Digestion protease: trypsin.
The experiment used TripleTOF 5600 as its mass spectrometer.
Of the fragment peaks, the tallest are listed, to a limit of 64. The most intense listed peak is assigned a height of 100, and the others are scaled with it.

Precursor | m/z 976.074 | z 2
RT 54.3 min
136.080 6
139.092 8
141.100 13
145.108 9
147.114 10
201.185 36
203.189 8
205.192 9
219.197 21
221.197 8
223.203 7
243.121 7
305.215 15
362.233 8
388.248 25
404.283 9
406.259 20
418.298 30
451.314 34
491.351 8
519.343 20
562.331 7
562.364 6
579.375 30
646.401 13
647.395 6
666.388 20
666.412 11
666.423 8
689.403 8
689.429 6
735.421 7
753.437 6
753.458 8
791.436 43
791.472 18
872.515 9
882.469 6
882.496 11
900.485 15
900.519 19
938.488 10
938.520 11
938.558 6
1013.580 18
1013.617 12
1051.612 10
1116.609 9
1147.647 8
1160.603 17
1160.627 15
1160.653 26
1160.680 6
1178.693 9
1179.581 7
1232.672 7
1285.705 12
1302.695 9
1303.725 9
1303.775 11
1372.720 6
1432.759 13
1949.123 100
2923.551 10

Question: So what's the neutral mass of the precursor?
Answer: Taking the proton mass 1.00728 off the m/z and then multiplying by 2 gives 1950.133 Da.

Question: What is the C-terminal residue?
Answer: The residue is lysine (K).

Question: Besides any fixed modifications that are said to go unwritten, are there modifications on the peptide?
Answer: Affirmative: an iTRAQ 8-plex tag on the N-terminus and an iTRAQ 8-plex tag on K11.

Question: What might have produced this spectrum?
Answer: {"[iTRAQ8plex]-TIFSFIFPDQK[iTRAQ8plex]": "99%"}

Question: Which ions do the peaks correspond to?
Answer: y(1) (451.31); y(2) (579.38); b(7) (1160.65); b(2) (519.34); b(1) (406.26); b(5) (900.52); y(4) (791.47); b(6) (1013.58); y(9) (1432.76); y(8) (1285.71); b(5)-H2O (882.50); y(5) (938.52); b(3) (666.41); y(6) (1051.61); a(5) (872.52); a(2) (491.35); b(4)-H2O (735.42); b(9) (1372.72); b(4) (753.44)

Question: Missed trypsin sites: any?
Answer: No, none.